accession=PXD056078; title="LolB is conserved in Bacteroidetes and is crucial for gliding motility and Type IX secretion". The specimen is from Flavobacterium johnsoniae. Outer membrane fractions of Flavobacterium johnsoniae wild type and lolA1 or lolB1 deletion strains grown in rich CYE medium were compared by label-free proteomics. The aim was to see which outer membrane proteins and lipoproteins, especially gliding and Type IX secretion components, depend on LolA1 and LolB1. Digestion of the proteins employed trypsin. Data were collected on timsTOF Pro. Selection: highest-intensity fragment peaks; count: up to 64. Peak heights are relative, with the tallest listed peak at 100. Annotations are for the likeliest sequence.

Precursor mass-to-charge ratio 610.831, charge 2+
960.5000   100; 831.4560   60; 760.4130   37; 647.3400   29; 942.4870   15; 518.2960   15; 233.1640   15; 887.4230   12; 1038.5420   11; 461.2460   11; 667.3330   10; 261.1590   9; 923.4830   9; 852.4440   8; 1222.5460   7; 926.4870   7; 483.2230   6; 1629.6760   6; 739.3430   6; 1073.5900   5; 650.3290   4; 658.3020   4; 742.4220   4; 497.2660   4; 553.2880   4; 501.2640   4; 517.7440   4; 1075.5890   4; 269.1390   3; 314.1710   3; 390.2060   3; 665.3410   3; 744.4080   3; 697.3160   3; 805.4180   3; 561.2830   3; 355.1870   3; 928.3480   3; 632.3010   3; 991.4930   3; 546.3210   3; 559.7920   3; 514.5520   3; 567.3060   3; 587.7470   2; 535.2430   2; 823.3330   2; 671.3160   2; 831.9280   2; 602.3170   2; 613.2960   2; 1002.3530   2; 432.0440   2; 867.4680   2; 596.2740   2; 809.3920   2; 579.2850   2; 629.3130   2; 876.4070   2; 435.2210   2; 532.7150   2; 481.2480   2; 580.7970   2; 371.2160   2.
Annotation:
y5: 518.30
y6 +E: 647.34
y7 +I: 760.41
y8 +A: 831.46
y9 +E: 960.50
y10 +I: 1073.59
b2 +FI: 261.16
b3 +E: 390.21
b4 +A: 461.25
y5-NH3: 501.26
y6-H2O: 629.31
y7-H2O: 742.42
y9-H2O: 942.49
a2: 233.16
precursor-NH3^2: 602.32
internal IEA: 314.17
Proposed peptides:
1. FIEAIENGTVK	0.99
Modified residues: none
Formula: C55H89N13O18
Theoretical neutral mass: 1219.6449 Da
Matched intensity: 62%
Backbone bonds with an ion: 6 of 10
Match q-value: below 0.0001
Organism: Flavobacterium johnsoniae
Measured neutral mass: 1219.647 Da
Residues whose order the peaks leave open: N7-K11